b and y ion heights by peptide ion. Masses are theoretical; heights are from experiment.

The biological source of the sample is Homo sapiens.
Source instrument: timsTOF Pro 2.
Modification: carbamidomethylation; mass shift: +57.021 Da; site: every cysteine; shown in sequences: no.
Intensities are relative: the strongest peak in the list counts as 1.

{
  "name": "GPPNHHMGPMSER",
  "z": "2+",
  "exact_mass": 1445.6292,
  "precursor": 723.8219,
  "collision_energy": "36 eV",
  "mz_array": [503.2361, 640.2950, 676.3083, 771.3355, 807.3488, 944.4077, 1292.5623],
  "intensity_array": [0.896, 0.981, 0.906, 1.000, 0.821, 0.490, 0.594],
  "ion": ["b5", "b6", "y6", "b7", "y7", "y8", "y11"]
}

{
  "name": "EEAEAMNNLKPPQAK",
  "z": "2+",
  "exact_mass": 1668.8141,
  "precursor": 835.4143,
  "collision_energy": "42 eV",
  "mz_array": [346.2085, 443.2613, 459.1722, 530.2093, 540.3140, 661.2498, 668.4090, 781.4930, 889.3356, 895.5359, 1002.4197, 1009.5789, 1140.6194, 1211.6565],
  "intensity_array": [0.152, 0.469, 0.252, 0.314, 1.000, 0.325, 0.328, 0.199, 0.261, 0.261, 0.147, 0.161, 0.059, 0.276],
  "ion": ["y3", "y4", "b4", "b5", "y5", "b6", "y6", "y7", "b8", "y8", "b9", "y9", "y10", "y11"]
}

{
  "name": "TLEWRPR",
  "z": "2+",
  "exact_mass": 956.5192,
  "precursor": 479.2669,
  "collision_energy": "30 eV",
  "mz_array": [272.1717, 344.1816, 428.2728, 614.3521, 686.3621, 743.3947, 783.4148, 856.4788],
  "intensity_array": [0.440, 0.808, 1.000, 0.680, 0.480, 0.848, 0.616, 0.952],
  "ion": ["y2", "b3", "y3", "y4", "b5", "y5", "b6", "y6"]
}

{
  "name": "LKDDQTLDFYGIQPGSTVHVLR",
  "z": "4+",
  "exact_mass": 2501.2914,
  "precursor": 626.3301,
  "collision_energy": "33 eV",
  "mz_array": [387.2714, 434.7536, 465.2324, 483.2800, 524.3303, 623.3987, 632.3621, 701.3464, 724.4464, 787.4279, 811.4785, 814.4305, 868.4999, 929.4575, 965.5527, 1076.5259, 1093.6113, 1296.6107],
  "intensity_array": [0.618, 0.416, 0.409, 0.487, 0.329, 0.362, 0.356, 0.168, 0.181, 0.329, 0.500, 0.359, 0.248, 0.255, 1.000, 0.198, 0.138, 0.144],
  "ion": ["y3", "y8++", "b8++", "y9++", "y4", "y5", "y12++", "b6", "y6", "y14++", "y7", "b7", "y8", "b8", "y9", "b9", "y10", "b11"]
}

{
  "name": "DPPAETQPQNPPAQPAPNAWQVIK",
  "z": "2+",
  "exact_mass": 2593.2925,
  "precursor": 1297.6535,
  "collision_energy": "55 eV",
  "mz_array": [510.2195, 739.3257, 955.5359, 964.4371, 1026.5731, 1078.4800, 1123.6259],
  "intensity_array": [0.629, 0.966, 0.416, 0.641, 1.000, 0.584, 0.517],
  "ion": ["b5", "b7", "y8", "b9", "y9", "b10", "y10"]
}

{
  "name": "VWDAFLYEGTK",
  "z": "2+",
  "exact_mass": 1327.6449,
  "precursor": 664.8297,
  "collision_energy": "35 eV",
  "mz_array": [401.1819, 434.2245, 472.2191, 597.2878, 619.2875, 710.3719, 857.4404, 928.4775, 1024.4774, 1043.5044, 1081.4989, 1229.5837],
  "intensity_array": [0.448, 0.436, 1.000, 0.448, 0.459, 0.692, 0.529, 0.512, 0.238, 0.436, 0.692, 0.308],
  "ion": ["b3", "y4", "b4", "y5", "b5", "y6", "y7", "y8", "b8", "y9", "b9", "y10"]
}

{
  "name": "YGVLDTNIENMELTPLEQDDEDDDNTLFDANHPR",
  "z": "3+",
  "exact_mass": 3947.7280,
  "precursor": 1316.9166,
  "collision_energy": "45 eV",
  "mz_array": [548.2715, 594.3107, 709.3376, 765.3344, 856.4060, 876.4462, 1005.4888, 1008.9119, 1178.5016, 1229.0255],
  "intensity_array": [0.692, 0.685, 0.738, 0.554, 0.854, 0.700, 0.400, 1.000, 0.746, 0.738],
  "ion": ["b5", "y5", "y6", "y13++", "y7", "b8", "b9", "y17++", "y20++", "y21++"]
}

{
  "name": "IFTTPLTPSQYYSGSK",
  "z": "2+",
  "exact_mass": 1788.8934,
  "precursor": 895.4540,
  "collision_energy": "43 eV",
  "mz_array": [261.1598, 291.1663, 362.2074, 378.1983, 463.2551, 541.2617, 673.3920, 704.3250, 774.4396, 832.3835, 919.4156, 1016.4683, 1117.5160, 1230.6001, 1327.6528, 1428.7006],
  "intensity_array": [0.234, 0.359, 0.306, 0.340, 0.545, 0.890, 0.392, 0.431, 0.378, 0.148, 0.488, 1.000, 0.249, 0.167, 0.368, 0.172],
  "ion": ["b2", "y3", "b3", "y4", "b4", "y5", "b6", "y6", "b7", "y7", "y8", "y9", "y10", "y11", "y12", "y13"]
}